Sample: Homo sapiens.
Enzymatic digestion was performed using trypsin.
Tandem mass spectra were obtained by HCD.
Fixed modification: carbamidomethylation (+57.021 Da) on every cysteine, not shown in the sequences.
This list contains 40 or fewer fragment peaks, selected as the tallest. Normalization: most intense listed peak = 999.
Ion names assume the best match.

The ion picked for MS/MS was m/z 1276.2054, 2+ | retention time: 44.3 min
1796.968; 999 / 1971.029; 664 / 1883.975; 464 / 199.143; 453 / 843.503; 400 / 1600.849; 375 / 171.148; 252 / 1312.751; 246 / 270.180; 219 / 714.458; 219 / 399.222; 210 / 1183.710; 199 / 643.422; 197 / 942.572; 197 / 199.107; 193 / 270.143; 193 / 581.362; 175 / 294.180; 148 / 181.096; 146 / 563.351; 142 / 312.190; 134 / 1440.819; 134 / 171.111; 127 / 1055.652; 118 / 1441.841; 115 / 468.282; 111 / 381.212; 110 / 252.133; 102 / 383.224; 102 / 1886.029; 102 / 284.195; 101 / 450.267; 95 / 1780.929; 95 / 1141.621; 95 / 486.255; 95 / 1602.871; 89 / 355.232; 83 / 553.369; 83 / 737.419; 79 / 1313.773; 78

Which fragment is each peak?
171.111: internal-VA; 171.148: a2+; 181.096: internal-PT-H2O; 199.107: internal-PT; 199.143: b2+; 252.133: internal-APT-H2O; 270.143: internal-APT; 270.180: b3+; 284.195: internal-LVA; 294.180: internal-PTI-H2O; 312.190: internal-PTI; 383.224: internal-APTI; 399.222: internal-PTIS; 450.267: b5-H2O+; 468.282: b5+; 486.255: internal-PTISS; 553.369: a6+; 563.351: b6-H2O+; 581.362: b6+; 643.422: y6+; 714.458: y7+; 737.419: b8-H2O+; 843.503: y8+; 942.572: y9+; 1055.652: y10+; 1141.621: y21++; 1183.710: y11+; 1312.751: y12+; 1440.819: y13+; 1600.849: y14+; 1796.968: y16+; 1883.975: y17+; 1971.029: y18+

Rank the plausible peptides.
VVAPTISSPVCQEQLVEAGRLVAK [99%]

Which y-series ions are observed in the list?
y6, y7, y8, y9, y10, y11, y12, y13, y14, y16, y17, y18 and y21.

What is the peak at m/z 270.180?
mz=270.180; ion=b3+; description=the first 3 residues (VVA), charge 1+